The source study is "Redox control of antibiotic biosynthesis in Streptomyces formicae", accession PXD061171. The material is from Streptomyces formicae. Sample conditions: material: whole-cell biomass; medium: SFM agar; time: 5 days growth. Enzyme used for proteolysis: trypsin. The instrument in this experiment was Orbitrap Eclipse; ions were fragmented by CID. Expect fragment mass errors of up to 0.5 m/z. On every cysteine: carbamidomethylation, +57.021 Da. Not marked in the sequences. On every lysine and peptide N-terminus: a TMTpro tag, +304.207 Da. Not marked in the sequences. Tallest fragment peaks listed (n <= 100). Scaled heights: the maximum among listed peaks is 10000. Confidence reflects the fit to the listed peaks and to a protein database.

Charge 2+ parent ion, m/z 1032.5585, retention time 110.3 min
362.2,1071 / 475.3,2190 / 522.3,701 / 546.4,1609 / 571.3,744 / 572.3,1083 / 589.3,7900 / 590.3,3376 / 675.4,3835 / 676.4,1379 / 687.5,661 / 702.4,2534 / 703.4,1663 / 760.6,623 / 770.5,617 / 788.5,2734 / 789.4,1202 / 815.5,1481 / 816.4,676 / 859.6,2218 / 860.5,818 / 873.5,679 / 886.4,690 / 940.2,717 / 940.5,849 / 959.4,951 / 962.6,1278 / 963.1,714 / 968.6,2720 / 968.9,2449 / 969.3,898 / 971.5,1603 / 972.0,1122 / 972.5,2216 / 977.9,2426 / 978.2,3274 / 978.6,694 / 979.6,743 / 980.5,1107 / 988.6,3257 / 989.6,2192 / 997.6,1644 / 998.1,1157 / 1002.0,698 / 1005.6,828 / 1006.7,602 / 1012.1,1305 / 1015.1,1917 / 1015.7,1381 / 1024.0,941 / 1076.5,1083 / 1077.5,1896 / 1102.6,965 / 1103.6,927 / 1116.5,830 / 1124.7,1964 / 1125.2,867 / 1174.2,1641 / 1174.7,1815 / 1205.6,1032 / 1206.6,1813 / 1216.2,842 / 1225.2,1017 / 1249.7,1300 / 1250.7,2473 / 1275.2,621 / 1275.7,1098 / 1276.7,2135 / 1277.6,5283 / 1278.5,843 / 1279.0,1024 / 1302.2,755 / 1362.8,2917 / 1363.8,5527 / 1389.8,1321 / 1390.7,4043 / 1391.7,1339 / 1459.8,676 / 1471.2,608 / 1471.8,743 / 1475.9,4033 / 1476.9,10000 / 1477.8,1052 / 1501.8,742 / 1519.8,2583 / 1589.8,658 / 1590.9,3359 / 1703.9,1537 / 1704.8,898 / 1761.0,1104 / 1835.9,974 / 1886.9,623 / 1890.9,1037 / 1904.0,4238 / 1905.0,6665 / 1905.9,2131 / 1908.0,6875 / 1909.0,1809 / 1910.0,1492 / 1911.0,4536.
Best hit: GLAEIAENFLLPMGER (prob. 99%)
Molecular formula: C86[13C]7H151N21[15N]2O27S
Theoretical neutral mass: 2063.1046 Da
Share of listed intensity explained: 34%
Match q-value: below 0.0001
From protein: SnoaL-like domain-containing protein (KY5_6731, A0A291QJ47)
Taxon: Streptomyces formicae
Peak annotations:
362.2 b1
475.3 b2
546.4 b3
571.3 y5-H2O
572.3 y5-NH3
589.3 y5
590.3 y5 13C
675.4 b4
676.4 b4 13C
702.4 y6
760.6 a5
770.5 b5-H2O
788.5 b5
789.4 b5 13C
815.5 y7
816.4 y7 13C
859.6 b6
860.5 b6 13C
962.6 y8
988.6 b7
989.6 b7 13C
1076.5 y9
1102.6 b8
1205.6 y10
1249.7 b9
1276.7 y11
1362.8 b10
1389.8 y12
1475.9 b11
1501.8 y13-NH3
1589.8 y14
1703.9 b13
1704.8 b13 13C
1761.0 b14